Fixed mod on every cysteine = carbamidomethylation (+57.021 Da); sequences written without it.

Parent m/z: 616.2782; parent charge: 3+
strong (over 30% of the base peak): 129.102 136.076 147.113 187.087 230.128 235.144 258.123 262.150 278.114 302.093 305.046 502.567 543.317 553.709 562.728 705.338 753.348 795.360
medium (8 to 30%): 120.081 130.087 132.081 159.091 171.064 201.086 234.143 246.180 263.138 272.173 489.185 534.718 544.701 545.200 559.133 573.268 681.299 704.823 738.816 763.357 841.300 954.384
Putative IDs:
1. AWLDSEHDTSPM(ox)TNVK | 0.90
Mods: oxidation on M12 | Elemental formula: C78H119N21O29S | Calculated monoisotopic mass: 1845.8203 Da | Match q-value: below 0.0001 | Neutral mass: 1845.813 Da | Order taken from the database: A1-W2, E6-D8, T9-N14
Ion assignments: 129.102 y1-H2O, 130.087 y1-NH3, 147.113 y1, 159.091 immonium W, 230.128 a2, 246.180 y2, 258.123 b2, 562.728 b10-H2O(2+), 573.268 b5, 681.299 y12(2+), 738.816 y13(2+), 763.357 y14-CH4SO(2+), 795.360 y14(2+), 954.384 b8

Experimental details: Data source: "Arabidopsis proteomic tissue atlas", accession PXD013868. Species of origin: Arabidopsis thaliana. The sample: strain: Columbia-0; genotype: wild type. The protein sample was treated with trypsin for digestion. Acquisition: HCD on Q Exactive HF.